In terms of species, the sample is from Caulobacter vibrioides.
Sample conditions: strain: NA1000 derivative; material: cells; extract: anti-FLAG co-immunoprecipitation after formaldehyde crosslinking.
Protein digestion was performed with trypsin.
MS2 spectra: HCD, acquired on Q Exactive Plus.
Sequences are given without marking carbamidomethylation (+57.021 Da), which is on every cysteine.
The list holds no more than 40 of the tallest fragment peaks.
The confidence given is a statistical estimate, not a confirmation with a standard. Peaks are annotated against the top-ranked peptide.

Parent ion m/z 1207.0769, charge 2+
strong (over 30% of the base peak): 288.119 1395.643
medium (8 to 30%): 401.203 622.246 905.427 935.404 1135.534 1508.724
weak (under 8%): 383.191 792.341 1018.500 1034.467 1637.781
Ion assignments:
  288.119 b3
  383.191 b4-18
  401.203 b4
  622.246 y5
  905.427 b8
  935.404 y8
  1018.500 b9
  1034.467 y9
  1135.534 y10
  1395.643 y12
  1508.724 y13
  1637.781 y14
ID: SAEILDFEIPYTVAEIDEACK
How sure: 90%
Runners-up: nothing close
Modified residues: only the fixed ones; Error: -0.6 ppm; Cleavages seen: 9 of 20; From protein: Branched-chain-amino-acid aminotransferase (ilvE, A0A0H3CB77); Order not shown by the fragments: S1-E3, L5-F7, P10-Y11, A14-I16, D17-K21